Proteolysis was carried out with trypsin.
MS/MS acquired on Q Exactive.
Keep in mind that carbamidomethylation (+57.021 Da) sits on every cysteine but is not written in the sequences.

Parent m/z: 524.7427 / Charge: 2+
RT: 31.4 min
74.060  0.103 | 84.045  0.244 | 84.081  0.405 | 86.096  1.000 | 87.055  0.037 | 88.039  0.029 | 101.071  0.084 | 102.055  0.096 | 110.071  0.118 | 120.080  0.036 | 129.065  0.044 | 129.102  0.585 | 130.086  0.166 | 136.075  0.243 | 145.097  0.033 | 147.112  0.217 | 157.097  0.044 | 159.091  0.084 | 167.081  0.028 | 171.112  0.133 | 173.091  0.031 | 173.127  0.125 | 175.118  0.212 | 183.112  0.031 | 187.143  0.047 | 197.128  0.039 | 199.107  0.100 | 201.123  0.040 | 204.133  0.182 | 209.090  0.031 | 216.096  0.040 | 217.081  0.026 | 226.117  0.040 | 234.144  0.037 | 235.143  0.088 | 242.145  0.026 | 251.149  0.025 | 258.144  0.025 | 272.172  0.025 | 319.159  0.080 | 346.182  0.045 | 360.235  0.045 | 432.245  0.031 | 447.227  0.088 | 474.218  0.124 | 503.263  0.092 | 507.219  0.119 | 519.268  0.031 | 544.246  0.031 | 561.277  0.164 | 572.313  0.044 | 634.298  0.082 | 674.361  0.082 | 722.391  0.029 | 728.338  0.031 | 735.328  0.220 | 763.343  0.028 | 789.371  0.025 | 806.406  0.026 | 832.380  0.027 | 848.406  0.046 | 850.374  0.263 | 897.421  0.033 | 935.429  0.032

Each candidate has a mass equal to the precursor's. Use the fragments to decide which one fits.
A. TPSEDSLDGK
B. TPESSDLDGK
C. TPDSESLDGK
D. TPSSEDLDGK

Option: A; peptide: TPSEDSLDGK. Compare the matched b and y ions: 10 for A, 8 for B, 8 for C and 8 for D.

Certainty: firm, 99%
Assignments: a1 at 74.06 | imm. E-H2O at 84.05 | imm. K-NH3 at 84.08 | imm. L/I at 86.10 | imm. D at 88.04 | imm. E at 102.06 | y1-H2O at 129.10 | y1-NH3 at 130.09 | y1 at 147.11 | a2 at 171.11 | b2 at 199.11 | y2 at 204.13 | a3 at 258.14 | y3 at 319.16 | y4 at 432.25 | y9++ at 474.22 | y5 at 519.27 | y6 at 634.30 | y7 at 763.34 | y8 at 850.37